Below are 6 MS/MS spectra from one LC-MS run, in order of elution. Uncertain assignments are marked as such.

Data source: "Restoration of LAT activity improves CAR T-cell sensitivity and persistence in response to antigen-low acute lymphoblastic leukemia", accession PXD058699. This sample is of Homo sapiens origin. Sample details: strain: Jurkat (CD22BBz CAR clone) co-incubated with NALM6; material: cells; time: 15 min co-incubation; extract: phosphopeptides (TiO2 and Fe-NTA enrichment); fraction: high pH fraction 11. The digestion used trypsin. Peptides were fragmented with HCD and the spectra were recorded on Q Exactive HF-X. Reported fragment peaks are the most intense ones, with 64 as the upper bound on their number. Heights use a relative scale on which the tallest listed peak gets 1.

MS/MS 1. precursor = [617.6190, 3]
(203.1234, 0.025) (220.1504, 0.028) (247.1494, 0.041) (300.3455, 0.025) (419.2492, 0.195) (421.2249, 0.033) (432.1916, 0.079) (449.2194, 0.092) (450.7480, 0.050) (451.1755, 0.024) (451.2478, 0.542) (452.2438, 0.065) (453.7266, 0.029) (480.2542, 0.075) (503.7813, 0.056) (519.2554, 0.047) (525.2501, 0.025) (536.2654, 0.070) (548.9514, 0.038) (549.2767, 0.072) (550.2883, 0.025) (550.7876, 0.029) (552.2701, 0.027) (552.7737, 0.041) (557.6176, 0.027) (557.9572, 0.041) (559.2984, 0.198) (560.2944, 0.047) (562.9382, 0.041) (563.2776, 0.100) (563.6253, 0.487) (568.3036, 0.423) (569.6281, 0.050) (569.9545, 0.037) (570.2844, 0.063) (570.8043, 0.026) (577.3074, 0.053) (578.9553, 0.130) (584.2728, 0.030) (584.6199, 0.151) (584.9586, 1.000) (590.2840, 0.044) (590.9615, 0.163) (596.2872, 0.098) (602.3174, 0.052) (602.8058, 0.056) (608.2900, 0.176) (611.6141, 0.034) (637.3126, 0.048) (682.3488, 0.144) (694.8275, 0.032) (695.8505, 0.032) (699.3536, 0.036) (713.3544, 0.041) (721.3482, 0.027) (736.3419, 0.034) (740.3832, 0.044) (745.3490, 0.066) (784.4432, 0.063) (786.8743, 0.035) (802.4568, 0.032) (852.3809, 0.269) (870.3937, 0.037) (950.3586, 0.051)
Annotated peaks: 682.3488 -> y5, 451.2478 -> y7^2 +GR[Label:13C(6)], 552.2701 -> y9^2 +SD, 602.8058 -> y10^2 +T, 480.2542 -> b4, 950.3586 -> b8, 419.2492 -> y7-CH4SO^2, 570.8043 -> y10-CH4SO^2, 637.3126 -> y11-H3PO4^2, 694.8275 -> y12-H3PO4^2, 745.3490 -> y13-H3PO4^2, 247.1494 -> b2-NH3, 549.2767 -> b5-H3PO4, 852.3809 -> b8-H3PO4, 536.2654 -> b10-H3PO4^2, 713.3544 -> b13-H3PO4^2, 786.8743 -> b14-H3PO4^2, 584.9586 -> p-H3PO4^3, 596.2872 -> p-CH4SO^3, 611.6141 -> p-H2O^3, 220.1504 -> internal GR[Label:13C(6)]
Possible sequences: {"TR[Label:13C(6)]TDS[Phospho]TSDGR[Label:13C(6)]PAWM[Oxidation]R[Label:13C(6)]": 0.95}
Bond coverage: 5 of 14

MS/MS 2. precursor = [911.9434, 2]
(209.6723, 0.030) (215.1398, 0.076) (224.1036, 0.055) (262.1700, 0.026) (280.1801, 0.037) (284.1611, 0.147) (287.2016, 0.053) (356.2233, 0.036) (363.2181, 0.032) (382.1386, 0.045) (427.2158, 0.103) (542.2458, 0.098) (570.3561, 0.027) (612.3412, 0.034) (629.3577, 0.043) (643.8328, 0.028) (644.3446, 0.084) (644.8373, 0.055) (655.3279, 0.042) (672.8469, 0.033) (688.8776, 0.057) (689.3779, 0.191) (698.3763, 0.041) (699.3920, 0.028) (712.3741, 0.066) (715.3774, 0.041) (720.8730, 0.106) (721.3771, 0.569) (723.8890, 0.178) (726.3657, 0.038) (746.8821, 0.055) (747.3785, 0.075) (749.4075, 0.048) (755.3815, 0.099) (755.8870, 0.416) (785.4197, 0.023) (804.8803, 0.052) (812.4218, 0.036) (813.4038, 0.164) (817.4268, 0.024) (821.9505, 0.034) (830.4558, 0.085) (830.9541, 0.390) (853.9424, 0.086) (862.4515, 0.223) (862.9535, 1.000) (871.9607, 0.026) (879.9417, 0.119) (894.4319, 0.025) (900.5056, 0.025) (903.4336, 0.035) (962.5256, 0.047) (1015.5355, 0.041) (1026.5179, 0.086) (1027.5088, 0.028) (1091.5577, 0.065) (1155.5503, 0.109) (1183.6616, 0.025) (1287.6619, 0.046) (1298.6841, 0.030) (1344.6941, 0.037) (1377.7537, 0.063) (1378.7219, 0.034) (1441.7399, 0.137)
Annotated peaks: 280.1801 -> y2 +EK[Label:2H(4)], 427.2158 -> y3 +M[Oxidation], 542.2458 -> y4 +D, 655.3279 -> y5 +L, 726.3657 -> y6 +A, 813.4038 -> y7 +S, 1026.5179 -> y9 +NV, 1155.5503 -> y10 +E, 1287.6619 -> y11 +K[Label:2H(4)], 644.3446 -> y11^2, 1344.6941 -> y12 +G, 672.8469 -> y12^2, 1441.7399 -> y13 +P, 721.3771 -> y13^2, 804.8803 -> y14^2 +S[Phospho], 215.1398 -> b2 +TL, 382.1386 -> b3 +S[Phospho], 262.1700 -> y2-H2O, 363.2181 -> y3-CH4SO, 1091.5577 -> y10-CH4SO, 612.3412 -> y11-CH4SO^2, 1377.7537 -> y13-CH4SO, 689.3779 -> y13-CH4SO^2, 712.3741 -> y13-H2O^2, 755.8870 -> y14-H3PO4^2, 812.4218 -> y15-H3PO4^2, 284.1611 -> b3-H3PO4, 570.3561 -> b6-H3PO4, 699.3920 -> b7-H3PO4, 1183.6616 -> b12-H3PO4, 1298.6841 -> b13-H3PO4, 862.9535 -> p-H3PO4^2, 879.9417 -> p-CH4SO^2, 903.4336 -> p-NH3^2, 287.2016 -> internal PGK[Label:2H(4)], 629.3577 -> internal PGK[Label:2H(4)]ENV
Possible sequences: {"TLS[Phospho]PGK[Label:2H(4)]ENVSALDM[Oxidation]EK[Label:2H(4)]": 0.99}
Bond coverage: 12 of 15

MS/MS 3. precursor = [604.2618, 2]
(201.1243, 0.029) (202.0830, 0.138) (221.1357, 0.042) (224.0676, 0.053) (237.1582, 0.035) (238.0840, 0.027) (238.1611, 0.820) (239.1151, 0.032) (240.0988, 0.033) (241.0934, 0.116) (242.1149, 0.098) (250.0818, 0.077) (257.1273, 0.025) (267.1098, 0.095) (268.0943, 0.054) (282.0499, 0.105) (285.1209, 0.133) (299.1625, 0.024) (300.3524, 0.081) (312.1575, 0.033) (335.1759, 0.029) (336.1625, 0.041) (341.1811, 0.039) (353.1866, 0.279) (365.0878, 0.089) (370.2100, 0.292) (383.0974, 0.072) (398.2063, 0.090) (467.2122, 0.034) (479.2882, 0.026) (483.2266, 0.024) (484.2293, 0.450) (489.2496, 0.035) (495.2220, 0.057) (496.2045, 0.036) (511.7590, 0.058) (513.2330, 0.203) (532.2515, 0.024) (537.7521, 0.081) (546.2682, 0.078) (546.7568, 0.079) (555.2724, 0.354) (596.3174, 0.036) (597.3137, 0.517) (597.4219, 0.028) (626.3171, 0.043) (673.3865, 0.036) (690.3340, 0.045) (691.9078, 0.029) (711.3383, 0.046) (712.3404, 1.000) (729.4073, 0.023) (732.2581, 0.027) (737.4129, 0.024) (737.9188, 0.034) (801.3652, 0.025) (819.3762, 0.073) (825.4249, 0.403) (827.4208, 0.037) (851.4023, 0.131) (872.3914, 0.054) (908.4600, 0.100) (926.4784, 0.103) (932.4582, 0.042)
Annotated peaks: 238.1611 -> y2 +GR[Label:13C(6)], 353.1866 -> y3 +D, 484.2293 -> y4 +M, 597.3137 -> y5 +I, 299.1625 -> y5^2, 712.3404 -> y6 +D, 825.4249 -> y7 +L, 926.4784 -> y8 +T, 282.0499 -> b2 +S[Phospho]N, 383.0974 -> b3 +T, 221.1357 -> y2-NH3, 335.1759 -> y3-H2O, 336.1625 -> y3-NH3, 908.4600 -> y8-H2O, 511.7590 -> y9-H2O^2, 285.1209 -> b3-H3PO4, 365.0878 -> b3-H2O, 398.2063 -> b4-H3PO4, 513.2330 -> b5-H3PO4, 626.3171 -> b6-H3PO4, 872.3914 -> b8-H3PO4, 555.2724 -> p-H3PO4^2
Possible sequences: {"S[Phospho]NTLDIMDGR[Label:13C(6)]": 0.70, "SNT[Phospho]LDIMDGR[Label:13C(6)]": 0.30}

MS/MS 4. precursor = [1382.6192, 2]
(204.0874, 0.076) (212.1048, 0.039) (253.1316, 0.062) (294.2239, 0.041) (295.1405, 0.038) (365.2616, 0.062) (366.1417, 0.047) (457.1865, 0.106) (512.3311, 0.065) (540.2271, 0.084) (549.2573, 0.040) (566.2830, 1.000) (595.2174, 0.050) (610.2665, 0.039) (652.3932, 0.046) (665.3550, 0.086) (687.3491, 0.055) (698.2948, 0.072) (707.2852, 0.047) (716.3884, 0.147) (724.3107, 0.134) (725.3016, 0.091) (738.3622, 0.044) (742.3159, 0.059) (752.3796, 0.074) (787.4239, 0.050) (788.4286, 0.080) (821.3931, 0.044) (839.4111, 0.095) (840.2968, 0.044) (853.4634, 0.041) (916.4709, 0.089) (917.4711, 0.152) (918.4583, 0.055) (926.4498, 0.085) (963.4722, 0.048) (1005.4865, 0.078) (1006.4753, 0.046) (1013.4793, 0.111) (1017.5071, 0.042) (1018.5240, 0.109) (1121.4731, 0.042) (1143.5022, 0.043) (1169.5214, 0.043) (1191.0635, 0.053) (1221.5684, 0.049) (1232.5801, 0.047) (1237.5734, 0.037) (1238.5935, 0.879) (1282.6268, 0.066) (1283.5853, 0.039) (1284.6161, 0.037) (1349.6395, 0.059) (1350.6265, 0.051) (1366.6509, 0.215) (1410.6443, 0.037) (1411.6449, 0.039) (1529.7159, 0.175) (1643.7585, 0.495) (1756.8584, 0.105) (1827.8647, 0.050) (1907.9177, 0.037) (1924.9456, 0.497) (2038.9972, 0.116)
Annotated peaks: 566.2830 -> y4, 665.3550 -> y5 +V, 752.3796 -> y6 +S, 839.4111 -> y7 +S, 926.4498 -> y8 +S, 1013.4793 -> y9 +S, 1238.5935 -> y11 +PQ, 1366.6509 -> y12 +Q, 1529.7159 -> y13 +Y, 1643.7585 -> y14 +N, 1756.8584 -> y15 +I, 1827.8647 -> y16 +A, 1924.9456 -> y17 +P, 2038.9972 -> y18 +N, 1191.0635 -> y21^2 +PNM, 595.2174 -> b5, 840.2968 -> b7 +MN, 1121.4731 -> b10 +PAI, 549.2573 -> y4-NH3, 1221.5684 -> y11-NH3, 1349.6395 -> y12-NH3, 1907.9177 -> y17-NH3, 1232.5801 -> y22-H3PO4^2, 742.3159 -> b7-H3PO4, 212.1048 -> internal PN, 457.1865 -> internal PNMN, 687.3491 -> internal PAINYQ
Possible sequences: {"TTT[Phospho]PNMNPAINYQPQSSSSVPC[Carbamidomethyl]QR[Label:13C(6)]": 0.90}
Bond coverage: 16 of 23

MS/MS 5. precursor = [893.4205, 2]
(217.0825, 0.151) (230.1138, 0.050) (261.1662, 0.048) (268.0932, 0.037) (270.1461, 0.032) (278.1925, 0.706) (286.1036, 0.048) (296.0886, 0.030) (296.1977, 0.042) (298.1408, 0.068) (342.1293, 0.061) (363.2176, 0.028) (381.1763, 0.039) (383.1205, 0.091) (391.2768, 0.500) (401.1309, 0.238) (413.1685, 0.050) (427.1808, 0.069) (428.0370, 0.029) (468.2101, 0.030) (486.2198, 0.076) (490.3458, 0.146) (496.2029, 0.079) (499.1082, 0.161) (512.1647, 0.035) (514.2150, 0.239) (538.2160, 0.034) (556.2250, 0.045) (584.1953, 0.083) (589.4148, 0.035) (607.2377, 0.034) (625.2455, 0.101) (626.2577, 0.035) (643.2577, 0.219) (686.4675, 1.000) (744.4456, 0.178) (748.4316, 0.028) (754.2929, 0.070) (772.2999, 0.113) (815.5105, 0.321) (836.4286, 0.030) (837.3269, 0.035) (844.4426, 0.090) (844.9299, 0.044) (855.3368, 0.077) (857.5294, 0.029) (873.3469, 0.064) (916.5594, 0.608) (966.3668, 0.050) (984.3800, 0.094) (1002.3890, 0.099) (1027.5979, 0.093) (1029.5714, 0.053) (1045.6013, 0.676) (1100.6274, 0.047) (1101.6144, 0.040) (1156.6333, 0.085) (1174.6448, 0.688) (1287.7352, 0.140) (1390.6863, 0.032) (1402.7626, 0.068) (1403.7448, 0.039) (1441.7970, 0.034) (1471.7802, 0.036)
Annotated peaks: 278.1925 -> y2 +PR[Label:13C(6)], 391.2768 -> y3 +I, 490.3458 -> y4 +V, 589.4148 -> y5 +V, 686.4675 -> y6 +P, 815.5105 -> y7 +E, 916.5594 -> y8 +T, 1045.6013 -> y9 +E, 1174.6448 -> y10 +E, 1287.7352 -> y11 +L, 1402.7626 -> y12 +D, 217.0825 -> b2 +SE, 499.1082 -> b4 +S[Phospho]D, 261.1662 -> y2-NH3, 1027.5979 -> y9-H2O, 1156.6333 -> y10-H2O, 1471.7802 -> y13-H3PO4, 286.1036 -> b3-H3PO4, 401.1309 -> b4-H3PO4, 514.2150 -> b5-H3PO4, 643.2577 -> b6-H3PO4, 772.2999 -> b7-H3PO4, 873.3469 -> b8-H3PO4, 1002.3890 -> b9-H3PO4, 296.1977 -> internal PVV
Possible sequences: {"SES[Phospho]DLEETEPVVIPR[Label:13C(6)]": 0.95}
Bond coverage: 12 of 14

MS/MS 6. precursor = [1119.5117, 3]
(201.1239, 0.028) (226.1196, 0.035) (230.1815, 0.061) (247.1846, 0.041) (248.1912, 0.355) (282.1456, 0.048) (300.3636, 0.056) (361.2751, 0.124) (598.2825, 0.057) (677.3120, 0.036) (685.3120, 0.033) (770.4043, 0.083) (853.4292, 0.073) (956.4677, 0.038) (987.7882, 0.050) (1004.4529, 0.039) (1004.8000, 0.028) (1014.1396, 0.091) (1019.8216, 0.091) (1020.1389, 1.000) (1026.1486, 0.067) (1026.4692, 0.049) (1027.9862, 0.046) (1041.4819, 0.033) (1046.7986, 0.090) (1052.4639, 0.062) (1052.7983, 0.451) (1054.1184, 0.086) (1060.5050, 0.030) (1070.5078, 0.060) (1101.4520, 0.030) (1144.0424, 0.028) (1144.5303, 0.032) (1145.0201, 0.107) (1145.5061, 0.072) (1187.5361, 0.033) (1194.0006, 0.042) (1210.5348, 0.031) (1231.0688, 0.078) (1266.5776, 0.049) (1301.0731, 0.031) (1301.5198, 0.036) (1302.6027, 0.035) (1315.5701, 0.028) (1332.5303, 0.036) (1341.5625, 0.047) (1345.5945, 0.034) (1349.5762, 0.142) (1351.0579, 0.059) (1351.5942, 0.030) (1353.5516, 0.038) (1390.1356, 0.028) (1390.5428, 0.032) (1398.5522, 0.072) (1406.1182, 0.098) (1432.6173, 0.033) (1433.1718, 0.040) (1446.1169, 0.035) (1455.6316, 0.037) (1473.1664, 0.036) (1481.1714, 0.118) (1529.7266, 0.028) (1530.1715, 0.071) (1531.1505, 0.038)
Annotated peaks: 248.1912 -> y2 +PK[Label:2H(4)], 361.2751 -> y3 +L, 770.4043 -> y6 +MYD, 956.4677 -> y8 +AD, 853.4292 -> y15^2, 1027.9862 -> y18^2 +FSD, 1315.5701 -> y23^2, 1530.1715 -> y28^2, 1052.7983 -> y29^3 +P, 201.1239 -> b2 +LS, 230.1815 -> y2-H2O, 1144.0424 -> y20-H3PO4^2, 1231.0688 -> y22-H3PO4^2, 1266.5776 -> y23-H3PO4^2, 1481.1714 -> y28-H3PO4^2, 1187.5361 -> b24-H3PO4^2, 1351.0579 -> b26-NH3^2, 282.1456 -> internal SPP
Possible sequences: {"LSPPSSSAASSYS[Phospho]FSDLNSTR[Label:13C(6)]GDADMYDLPK[Label:2H(4)]": 0.50, "LSPPSSSAASS[Phospho]YSFSDLNSTR[Label:13C(6)]GDADMYDLPK[Label:2H(4)]": 0.20, "LSPPSSSAASSYSFS[Phospho]DLNSTR[Label:13C(6)]GDADMYDLPK[Label:2H(4)]": 0.10, "LSPPSSSAAS[Phospho]SYSFSDLNSTR[Label:13C(6)]GDADMYDLPK[Label:2H(4)]": 0.05, "anything else": 0.15}